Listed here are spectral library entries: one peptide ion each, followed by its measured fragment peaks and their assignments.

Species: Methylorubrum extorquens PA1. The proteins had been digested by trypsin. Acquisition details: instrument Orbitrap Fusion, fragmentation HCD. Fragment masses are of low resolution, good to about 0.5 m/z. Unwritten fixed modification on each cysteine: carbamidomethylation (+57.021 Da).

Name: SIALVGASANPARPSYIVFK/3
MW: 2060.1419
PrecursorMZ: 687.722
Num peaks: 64
120.24 16 immonium F
129.23 11 y1-18
130.20 8
143.17 15
157.14 14
173.06 42 a2
185.07 10
201.19 22 b2
213.18 10
217.10 12
255.08 10
271.99 31 b3
294.20 28 y2
316.10 9
361.41 10
367.19 9 b4-18
370.96 12
385.22 9 b4
406.40 16
528.17 9
561.04 15
597.03 10
614.40 19
616.44 12
621.04 10
635.73 10
644.87 14
652.90 14
656.87 8
669.57 20 y5
673.03 9
674.60 12
675.70 11
678.06 13
679.11 17
681.90 11
684.09 10
694.74 9
712.78 17
725.50 23 y13(2+)
726.59 9
747.36 11
750.44 8
758.60 9
761.23 14 y14(2+)
776.48 19
777.70 15
789.67 100 y15(2+)
790.49 9
839.10 51 y16(2+)
839.98 12
889.54 10
895.50 11 y17(2+)
896.43 14
914.53 11
920.79 24
921.62 24
923.31 13
931.13 26 y18(2+)
932.11 11
942.27 9
976.34 17
1204.60 10
1284.76 10
How sure: 99%

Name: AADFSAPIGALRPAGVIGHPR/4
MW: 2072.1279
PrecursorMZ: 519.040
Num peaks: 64
115.11 13 a2
120.21 12 immonium F
131.17 5
141.12 4
143.07 14 b2
149.09 3
159.09 5
175.17 3 y1
183.19 18
211.22 6
212.11 6
217.15 4
230.18 3 a3
235.00 22
258.06 19 b3
263.09 7
280.99 9
288.22 5
298.98 10
301.16 6
332.10 11
333.16 4
341.19 3
350.28 3
359.07 3
369.75 4
377.17 3
403.15 7
414.96 5
434.35 3
442.94 6
466.14 7 y4
466.98 5
476.77 3
501.13 5
504.58 62 y15(3+)
505.58 3
510.16 3
528.27 6
551.18 4
587.32 9 y11(2+)
622.70 8
637.45 7
638.40 6
651.09 100 y13(2+)
651.98 17
652.86 3
663.90 9
664.53 3
697.63 7
707.58 27 y14(2+)
708.40 28
709.51 8
713.35 3
725.94 3
747.76 4
756.21 68 y15(2+)
756.99 26
791.67 6 y16(2+)
792.54 8
835.29 22 y17(2+)
836.20 6
879.57 3
904.66 4
How sure: 99%